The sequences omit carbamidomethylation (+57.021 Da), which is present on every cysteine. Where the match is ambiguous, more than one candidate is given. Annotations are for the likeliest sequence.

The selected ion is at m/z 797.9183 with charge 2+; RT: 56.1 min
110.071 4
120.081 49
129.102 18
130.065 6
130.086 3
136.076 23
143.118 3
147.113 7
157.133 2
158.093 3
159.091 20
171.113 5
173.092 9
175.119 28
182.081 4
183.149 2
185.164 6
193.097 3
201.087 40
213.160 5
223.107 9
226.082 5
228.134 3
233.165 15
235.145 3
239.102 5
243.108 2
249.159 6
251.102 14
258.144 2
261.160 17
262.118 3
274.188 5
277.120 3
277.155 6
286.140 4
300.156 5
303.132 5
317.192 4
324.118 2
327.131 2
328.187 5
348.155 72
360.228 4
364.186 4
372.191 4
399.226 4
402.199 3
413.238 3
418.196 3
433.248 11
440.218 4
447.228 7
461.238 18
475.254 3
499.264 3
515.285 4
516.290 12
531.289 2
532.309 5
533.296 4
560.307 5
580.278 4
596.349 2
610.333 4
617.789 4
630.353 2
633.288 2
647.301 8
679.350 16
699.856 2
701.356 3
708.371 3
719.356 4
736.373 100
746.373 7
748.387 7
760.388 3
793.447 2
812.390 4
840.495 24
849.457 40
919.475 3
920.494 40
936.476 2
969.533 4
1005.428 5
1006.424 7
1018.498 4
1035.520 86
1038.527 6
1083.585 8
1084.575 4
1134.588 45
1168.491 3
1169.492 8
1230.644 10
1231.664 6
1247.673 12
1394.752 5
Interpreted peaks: imm(F) (120.081); imm(Y) (136.076); int IG-CO (143.118); y_1-NH3+ (158.093); int IG (171.113); a_2+ (173.092); y_1+ (175.119); int LV-CO (185.164); b_2+ (201.087); int LV (213.160); int QV (228.134); int FL-CO (233.165); int NQ (243.108); int FL (261.160); y_2+ (274.188); int EF (277.120); int VDA (286.140); int DAI (300.156); int LVD (328.187); b_3+ (348.155); int FLV (360.228); int LVDA (399.226); a_4+ (433.248); b_4+ (461.238); int FLVD (475.254); y_4-NH3+ (499.264); y_4+ (516.290); a_5+ (532.309); b_5+ (560.307); y_5+ (679.350); y_6+ (736.373); b_7+ (746.373); y_7+ (849.457); y_8+ (920.494); y_9-NH3+ (1018.498); y_9+ (1035.520); y_10+ (1134.588); y_11-NH3+ (1230.644); y_11+ (1247.673); y_12+ (1394.752)
Matches:
1. AEFLVDAIGYNQVR [0.99]
Modified residues: none
Chemical formula: C72H111N19O22
Error: +4.3 ppm
Intensity explained: 70%
Bonds covered: 11 of 13
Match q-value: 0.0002
From protein: Oxidoreductase,alpha subunit (FRAAL1051, Q0RRU9)
Precursor neutral mass: 1593.822 Da

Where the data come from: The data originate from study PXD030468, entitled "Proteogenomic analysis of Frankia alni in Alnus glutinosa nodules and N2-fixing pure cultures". The origin of the sample is Frankia alni. Digestion of the proteins employed trypsin. Tandem mass spectra were obtained on Q Exactive HF.